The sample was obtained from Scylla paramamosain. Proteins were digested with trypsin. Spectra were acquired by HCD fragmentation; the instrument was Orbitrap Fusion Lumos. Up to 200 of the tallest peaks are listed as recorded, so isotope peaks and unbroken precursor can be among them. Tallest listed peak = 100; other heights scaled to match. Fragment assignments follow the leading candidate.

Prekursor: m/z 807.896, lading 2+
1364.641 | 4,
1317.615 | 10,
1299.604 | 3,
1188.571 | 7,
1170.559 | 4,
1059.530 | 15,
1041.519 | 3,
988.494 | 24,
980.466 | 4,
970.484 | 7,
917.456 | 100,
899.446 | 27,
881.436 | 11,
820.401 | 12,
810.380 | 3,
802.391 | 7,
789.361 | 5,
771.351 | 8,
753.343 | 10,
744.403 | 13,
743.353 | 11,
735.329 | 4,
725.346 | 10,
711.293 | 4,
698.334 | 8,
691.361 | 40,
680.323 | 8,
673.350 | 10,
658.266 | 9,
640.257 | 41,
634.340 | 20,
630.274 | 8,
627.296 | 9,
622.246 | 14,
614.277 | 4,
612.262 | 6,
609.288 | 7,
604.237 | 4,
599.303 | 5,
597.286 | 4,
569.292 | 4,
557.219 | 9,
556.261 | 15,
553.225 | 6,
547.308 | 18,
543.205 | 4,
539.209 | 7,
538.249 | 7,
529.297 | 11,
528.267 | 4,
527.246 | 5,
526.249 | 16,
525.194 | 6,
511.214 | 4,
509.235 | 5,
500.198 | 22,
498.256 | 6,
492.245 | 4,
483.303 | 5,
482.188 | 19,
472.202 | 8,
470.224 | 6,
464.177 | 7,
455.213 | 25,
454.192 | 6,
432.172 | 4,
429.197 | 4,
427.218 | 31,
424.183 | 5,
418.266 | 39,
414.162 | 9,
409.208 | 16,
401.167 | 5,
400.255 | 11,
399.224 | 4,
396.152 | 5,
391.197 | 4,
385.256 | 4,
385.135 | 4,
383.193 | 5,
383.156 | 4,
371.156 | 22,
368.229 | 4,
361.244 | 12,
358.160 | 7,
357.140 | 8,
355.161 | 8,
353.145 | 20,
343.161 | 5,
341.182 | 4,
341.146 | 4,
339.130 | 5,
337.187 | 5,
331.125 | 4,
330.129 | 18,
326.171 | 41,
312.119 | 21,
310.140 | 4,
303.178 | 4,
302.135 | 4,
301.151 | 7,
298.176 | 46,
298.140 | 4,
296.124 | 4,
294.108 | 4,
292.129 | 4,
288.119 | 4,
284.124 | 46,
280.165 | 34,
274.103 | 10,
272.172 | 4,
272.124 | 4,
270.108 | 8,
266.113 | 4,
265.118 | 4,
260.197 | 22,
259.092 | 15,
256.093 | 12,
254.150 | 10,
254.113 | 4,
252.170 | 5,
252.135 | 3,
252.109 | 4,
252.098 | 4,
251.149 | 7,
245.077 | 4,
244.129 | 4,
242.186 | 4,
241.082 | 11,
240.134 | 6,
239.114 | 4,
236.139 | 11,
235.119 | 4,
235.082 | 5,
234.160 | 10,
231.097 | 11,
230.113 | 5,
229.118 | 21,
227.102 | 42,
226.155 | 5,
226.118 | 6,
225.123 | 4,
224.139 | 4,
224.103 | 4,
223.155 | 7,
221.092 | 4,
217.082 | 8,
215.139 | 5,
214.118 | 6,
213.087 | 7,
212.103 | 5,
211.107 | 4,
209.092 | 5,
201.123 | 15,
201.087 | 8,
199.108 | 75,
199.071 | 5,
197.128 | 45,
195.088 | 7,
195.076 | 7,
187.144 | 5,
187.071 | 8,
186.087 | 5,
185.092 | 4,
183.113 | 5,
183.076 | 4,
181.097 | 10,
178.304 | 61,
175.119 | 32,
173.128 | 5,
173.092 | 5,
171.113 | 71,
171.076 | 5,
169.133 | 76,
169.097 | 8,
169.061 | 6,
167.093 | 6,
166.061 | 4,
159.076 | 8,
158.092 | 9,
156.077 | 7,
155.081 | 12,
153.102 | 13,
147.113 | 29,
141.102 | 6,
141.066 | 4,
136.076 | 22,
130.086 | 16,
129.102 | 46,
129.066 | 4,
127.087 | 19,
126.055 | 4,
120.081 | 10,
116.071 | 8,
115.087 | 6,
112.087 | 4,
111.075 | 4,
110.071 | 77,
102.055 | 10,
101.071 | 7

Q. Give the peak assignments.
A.
147.113,y1 +K
260.197,y2 +L
361.244,y3 +T
418.266,y4 +G
547.308,y5 +E
634.340,y6 +S
691.361,y7 +G
820.401,y8 +E
917.456,y9 +P
988.494,y10 +A
1059.530,y11 +A
1188.571,y12 +E
1317.615,y13 +E
199.108,b2 +TP
298.176,b3 +V
427.218,b4 +E
556.261,b5 +E
627.296,b6 +A
698.334,b7 +A
129.102,y1-H2O
130.086,y1-NH3
242.186,y2-H2O
400.255,y4-H2O
529.297,y5-H2O
673.350,y7-H2O
802.391,y8-H2O
899.446,y9-H2O
970.484,y10-H2O
1041.519,y11-H2O
1170.559,y12-H2O
1299.604,y13-H2O
181.097,b2-H2O
280.165,b3-H2O
409.208,b4-H2O
538.249,b5-H2O
609.288,b6-H2O
680.323,b7-H2O
171.113,a2
399.224,a4
528.267,a5
599.303,a6
141.066,int(GT-H2O)
141.102,int(AP-CO)
159.076,int(GT)
169.061,int(EG-H2O)
169.097,int(AP)
169.133,int(PV-CO)
173.092,int(EA-CO)
183.076,int(EA-H2O)
187.071,int(EG)
187.144,int(TL-CO)
197.128,int(PV)
199.071,int(SE-H2O)
201.087,int(EA)
201.123,int(VE-CO)
209.092,int(PE-H2O)
211.107,int(VE-H2O)
215.139,int(TL)
217.082,int(SE)
227.102,int(PE)
229.118,int(VE)
231.097,int(EE-CO)
240.134,int(AAP)
241.082,int(EE-H2O)
254.113,int(EAA-H2O)
256.093,int(EGS-H2O)
259.092,int(EE)
266.113,int(PEG-H2O)
270.108,int(EGT-H2O)
272.124,int(EAA)
274.103,int(EGS)
284.124,int(PEG)
288.119,int(EGT)
298.140,int(APE)
312.119,int(EEA-H2O)
326.171,int(PVE)
330.129,int(EEA)
331.125,int(GSEG)
355.161,int(APEG)
358.160,int(VEE)
371.156,int(PEGS)
401.167,int(EEAA)
429.197,int(VEEA)
455.213,int(PVEE)
500.198,int(PEGSE)
526.249,int(PVEEA)
557.219,int(PEGSEG)
597.286,int(PVEEAA)
102.055,E immonium

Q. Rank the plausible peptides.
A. TPVEEAAPEGSEGTLK
Confidence: 99%

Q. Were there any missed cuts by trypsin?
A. No site was missed.

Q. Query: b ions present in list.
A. b2, b3, b4, b5, b6 and b7.